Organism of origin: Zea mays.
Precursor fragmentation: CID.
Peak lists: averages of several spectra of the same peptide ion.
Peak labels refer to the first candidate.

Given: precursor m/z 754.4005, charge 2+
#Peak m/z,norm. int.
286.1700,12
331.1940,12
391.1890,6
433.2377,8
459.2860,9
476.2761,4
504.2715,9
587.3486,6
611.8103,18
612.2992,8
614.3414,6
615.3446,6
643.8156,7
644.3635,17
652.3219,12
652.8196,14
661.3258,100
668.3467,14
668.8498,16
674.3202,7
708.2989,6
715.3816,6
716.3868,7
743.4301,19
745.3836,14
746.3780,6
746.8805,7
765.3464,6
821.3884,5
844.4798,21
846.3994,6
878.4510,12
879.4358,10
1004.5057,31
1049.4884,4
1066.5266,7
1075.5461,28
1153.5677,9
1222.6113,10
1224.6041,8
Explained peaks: y3 331.19, y4 459.29, y5 587.35, y6 644.36, y7 743.43, y8 844.48, y9 1004.51, y10 1075.55, y11 1222.61, y11 2+ 611.81, y12 2+ 668.35, b3 286.17, b4 433.24, b5 504.27, b7 765.35, b10 1049.49, b8-H2O 846.40, a5 476.28, prec-H2O 2+ 745.38, y12 2+ M+1 668.85
Peptide matches:
1. TALFAC[+57.0215]TVGQKPSK, probability 99%
Modifications: carbamidomethylation on C6; Elemental formula: C66H110N18O20S